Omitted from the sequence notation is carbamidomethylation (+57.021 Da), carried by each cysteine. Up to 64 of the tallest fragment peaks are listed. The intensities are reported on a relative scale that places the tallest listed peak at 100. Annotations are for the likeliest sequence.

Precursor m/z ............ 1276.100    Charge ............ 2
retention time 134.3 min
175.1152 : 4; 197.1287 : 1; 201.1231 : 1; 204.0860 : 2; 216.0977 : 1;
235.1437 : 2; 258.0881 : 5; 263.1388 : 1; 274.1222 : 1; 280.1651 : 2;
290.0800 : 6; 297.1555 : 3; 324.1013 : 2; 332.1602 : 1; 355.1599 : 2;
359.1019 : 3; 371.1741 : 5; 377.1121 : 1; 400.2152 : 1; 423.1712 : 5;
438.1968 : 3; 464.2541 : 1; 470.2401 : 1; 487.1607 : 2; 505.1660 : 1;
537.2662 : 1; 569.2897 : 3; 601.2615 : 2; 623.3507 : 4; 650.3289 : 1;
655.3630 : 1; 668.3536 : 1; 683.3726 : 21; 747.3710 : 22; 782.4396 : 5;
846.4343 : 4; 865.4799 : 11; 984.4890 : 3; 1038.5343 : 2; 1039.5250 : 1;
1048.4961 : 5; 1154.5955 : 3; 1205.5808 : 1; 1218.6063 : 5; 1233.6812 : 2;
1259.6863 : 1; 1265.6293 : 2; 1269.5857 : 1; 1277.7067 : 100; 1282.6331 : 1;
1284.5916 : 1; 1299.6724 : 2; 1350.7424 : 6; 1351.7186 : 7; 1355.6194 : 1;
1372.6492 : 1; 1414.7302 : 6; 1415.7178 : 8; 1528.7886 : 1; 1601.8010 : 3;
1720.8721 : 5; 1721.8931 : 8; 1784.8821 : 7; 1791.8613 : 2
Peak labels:
* 464.2541 = y4
* 650.3289 = y6
* 747.3710 = y7
* 846.4343 = y8
* 1048.4961 = y10
* 1218.6063 = y12
* 1414.7302 = y14
* 1784.8821 = y17
* 263.1388 = b2
* 423.1712 = b3
* 683.3726 = y7-CH4SO
* 782.4396 = y8-CH4SO
* 1299.6724 = y13-H2O
* 235.1437 = a2
Top hit: VYCESQPCLPVGLSDVPGEAM(ox)VK (0.90)
Chemical formula: C109H175N27O37S3
Theoretical neutral mass: 2550.1804 Da
Intensity explained: 28%
Species: Schistosoma mansoni
Residues the ladder does not order: V1-Y2, E4-Q6, P7-L9, P10-V11, G12-L13, S14-D15, G18-E19, A20-K23

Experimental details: Material from Schistosoma mansoni was analysed. Proteolysis was carried out with trypsin.